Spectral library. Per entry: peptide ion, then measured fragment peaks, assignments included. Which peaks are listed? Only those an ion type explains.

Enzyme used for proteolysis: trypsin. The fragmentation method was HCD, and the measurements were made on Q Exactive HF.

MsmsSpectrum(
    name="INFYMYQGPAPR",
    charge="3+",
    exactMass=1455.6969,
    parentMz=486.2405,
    ms2={
    101.071: (0.17, "imm Q"),
    104.053: (0.11, "imm M"),
    120.081: (0.20, "imm F"),
    127.087: (0.02, "internal-GP-CO"),
    136.076: (1.00, "imm Y"),
    141.102: (0.05, "internal-PA-CO"),
    155.082: (0.03, "internal-GP"),
    158.093: (0.02, "y1-NH3"),
    169.097: (0.02, "internal-PA"),
    175.119: (0.07, "y1"),
    211.107: (0.02, "b2-NH3"),
    220.634: (0.05, "y4²⁺"),
    228.135: (0.15, "b2"),
    234.124: (0.05, "internal-NF-CO"),
    255.145: (0.16, "y2-NH3"),
    262.119: (0.05, "internal-NF"),
    267.116: (0.05, "internal-YM-CO"),
    272.172: (0.14, "y2"),
    283.144: (0.07, "internal-FY-CO"),
    292.129: (0.06, "internal-YQ"),
    295.111: (0.05, "internal-YM"),
    311.139: (0.06, "internal-FY"),
    343.209: (0.06, "y3"),
    375.202: (0.09, "b3"),
    425.182: (0.12, "internal-NFY"),
    440.262: (0.30, "y4"),
    480.256: (0.02, "y5-NH3"),
    497.283: (0.53, "y5"),
    510.269: (0.04, "a4"),
    538.267: (0.02, "b4"),
    556.221: (0.03, "internal-NFYM"),
    608.314: (0.13, "y6-NH3"),
    625.344: (0.08, "y6"),
    788.403: (0.07, "y7"),
    919.445: (0.02, "y8"),
    1082.505: (0.02, "y9")
}
)
Estimated confidence: very high, 99%

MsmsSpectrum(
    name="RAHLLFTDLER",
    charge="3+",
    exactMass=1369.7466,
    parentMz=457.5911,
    ms2={
    102.056: (0.04, "imm E"),
    110.072: (0.17, "imm H"),
    112.087: (0.04, "imm R-NH3"),
    120.081: (0.80, "imm F"),
    158.093: (0.08, "y1-NH3"),
    175.119: (0.37, "y1"),
    199.181: (0.41, "internal-LL-CO"),
    227.176: (0.16, "internal-LL"),
    239.648: (0.16, "b4²⁺"),
    337.210: (0.10, "a3"),
    365.205: (1.00, "b3"),
    417.246: (0.39, "y3"),
    450.295: (0.26, "a4"),
    478.289: (0.68, "b4"),
    532.274: (0.21, "y4"),
    563.378: (0.12, "a5"),
    591.373: (0.30, "b5"),
    633.321: (0.54, "y5"),
    762.384: (0.06, "y6-H2O"),
    780.389: (0.64, "y6"),
    893.478: (0.13, "y7")
}
)
Estimated confidence: very high, 99%

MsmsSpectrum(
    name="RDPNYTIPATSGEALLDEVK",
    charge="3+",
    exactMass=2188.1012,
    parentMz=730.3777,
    ms2={
    102.055: (0.07, "imm E"),
    129.102: (0.37, "y1-H2O"),
    130.086: (0.22, "y1-NH3"),
    136.076: (1.00, "imm Y"),
    141.102: (0.36, "internal-PA-CO"),
    147.113: (0.45, "y1"),
    169.097: (0.54, "internal-PA"),
    173.092: (0.06, "internal-AT"),
    201.123: (0.19, "internal-LD-CO"),
    215.139: (0.08, "internal-TI"),
    229.118: (0.06, "internal-LD"),
    246.182: (0.18, "y2"),
    252.134: (0.09, "internal-PAT-H2O"),
    270.145: (0.24, "internal-PAT"),
    272.135: (0.17, "b2"),
    345.140: (0.06, "internal-SGEA"),
    483.231: (0.28, "b4"),
    490.251: (0.17, "y4"),
    603.335: (0.21, "y5"),
    646.294: (0.09, "b5"),
    713.382: (0.08, "y14-NH3²⁺"),
    716.417: (0.17, "y6"),
    719.349: (0.08, "a6"),
    747.343: (0.52, "b6"),
    787.455: (0.19, "y7"),
    832.433: (0.54, "a7"),
    842.419: (0.06, "b7-H2O"),
    860.426: (0.93, "b7"),
    973.521: (0.34, "y9"),
    1028.516: (0.07, "b9"),
    1060.549: (0.24, "y10"),
    1161.594: (0.19, "y11"),
    1232.627: (0.07, "y12"),
    1329.689: (0.25, "y13")
}
)
Estimated confidence: very high, 99%

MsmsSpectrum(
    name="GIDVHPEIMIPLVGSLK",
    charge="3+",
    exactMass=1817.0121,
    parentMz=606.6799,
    ms2={
    104.053: (0.34, "imm M"),
    110.072: (0.31, "imm H"),
    129.103: (0.19, "y1-H2O"),
    130.086: (0.10, "y1-NH3"),
    143.118: (0.48, "a2"),
    147.113: (0.19, "y1"),
    171.113: (0.12, "b2"),
    183.149: (0.30, "internal-IP-CO"),
    211.144: (0.26, "internal-IP"),
    226.119: (0.02, "internal-VGS-H2O"),
    227.103: (0.04, "internal-PE"),
    235.119: (0.05, "internal-HP"),
    244.129: (0.02, "internal-VGS"),
    286.140: (0.02, "b3"),
    310.213: (0.03, "internal-PLV"),
    329.218: (0.03, "y3-H2O"),
    340.187: (0.05, "internal-PEI"),
    347.229: (0.05, "y3"),
    352.162: (0.13, "internal-DVH"),
    357.232: (0.09, "y7²⁺"),
    404.250: (0.22, "y4"),
    454.266: (0.03, "internal-PLVGS"),
    471.228: (0.02, "internal-PEIM"),
    494.273: (0.12, "a5"),
    503.320: (0.37, "y5"),
    522.268: (0.23, "b5"),
    616.405: (0.18, "y6"),
    695.445: (0.02, "y7-H2O"),
    713.456: (1.00, "y7"),
    748.362: (0.10, "b7"),
    826.540: (0.05, "y8"),
    833.449: (0.04, "a8"),
    861.448: (0.37, "b8"),
    964.495: (0.03, "a9"),
    992.489: (0.46, "b9"),
    1105.570: (0.08, "b10"),
    1296.752: (0.09, "y12")
}
)
Estimated confidence: very high, 99%